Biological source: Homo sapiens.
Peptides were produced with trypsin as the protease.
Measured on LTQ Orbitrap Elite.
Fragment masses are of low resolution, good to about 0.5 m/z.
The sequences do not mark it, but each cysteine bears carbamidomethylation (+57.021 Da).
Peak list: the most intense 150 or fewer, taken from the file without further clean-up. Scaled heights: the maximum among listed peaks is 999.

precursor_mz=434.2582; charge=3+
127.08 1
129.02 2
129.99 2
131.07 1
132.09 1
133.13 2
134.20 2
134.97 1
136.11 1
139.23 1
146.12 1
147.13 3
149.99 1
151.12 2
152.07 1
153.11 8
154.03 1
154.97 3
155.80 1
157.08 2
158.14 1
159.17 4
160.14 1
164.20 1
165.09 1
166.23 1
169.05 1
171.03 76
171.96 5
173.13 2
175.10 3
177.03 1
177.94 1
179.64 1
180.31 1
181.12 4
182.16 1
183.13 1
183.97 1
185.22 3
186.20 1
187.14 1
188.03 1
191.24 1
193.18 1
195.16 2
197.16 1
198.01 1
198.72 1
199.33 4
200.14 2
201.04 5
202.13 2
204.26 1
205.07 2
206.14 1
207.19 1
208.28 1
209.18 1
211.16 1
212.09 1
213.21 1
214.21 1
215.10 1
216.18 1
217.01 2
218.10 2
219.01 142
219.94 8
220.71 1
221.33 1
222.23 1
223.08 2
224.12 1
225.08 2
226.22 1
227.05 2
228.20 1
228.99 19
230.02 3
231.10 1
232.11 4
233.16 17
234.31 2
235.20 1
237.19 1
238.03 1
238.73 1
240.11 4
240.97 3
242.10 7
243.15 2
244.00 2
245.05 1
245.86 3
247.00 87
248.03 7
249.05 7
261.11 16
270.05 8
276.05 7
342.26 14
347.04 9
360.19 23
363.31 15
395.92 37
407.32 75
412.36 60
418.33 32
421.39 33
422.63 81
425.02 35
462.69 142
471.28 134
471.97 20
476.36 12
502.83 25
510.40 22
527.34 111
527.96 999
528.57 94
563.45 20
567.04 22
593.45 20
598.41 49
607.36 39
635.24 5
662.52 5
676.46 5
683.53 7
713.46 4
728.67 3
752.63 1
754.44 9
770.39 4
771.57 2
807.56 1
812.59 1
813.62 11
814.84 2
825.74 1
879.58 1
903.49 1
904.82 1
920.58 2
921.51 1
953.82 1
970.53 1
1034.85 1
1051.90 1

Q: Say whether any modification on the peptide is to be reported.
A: Yes, the peptide carries a SILAC label on K11.

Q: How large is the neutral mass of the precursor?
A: 1299.753 Da, which is the difference m/z − 1.00728 multiplied by 3.

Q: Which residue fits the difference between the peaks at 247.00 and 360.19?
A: Taking the difference yields 113.19, in agreement with leucine or isoleucine (L/I), residue mass 113.08.

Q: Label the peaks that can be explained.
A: 407.32 is y7++, 527.96 is y9++ +LQ, 593.45 is y10++ +M, 247.00 is b2 +DM, 360.19 is b3 +L, 607.36 is b5-H2O, 567.04 is b10-H2O++, 219.01 is a2, 462.69 is y8-H2O++ or y8-NH3++, 471.28 is y8++ or b4-NH3

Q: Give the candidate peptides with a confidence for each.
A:
#1 DMLQHISLLVK(+4.03) (0.99)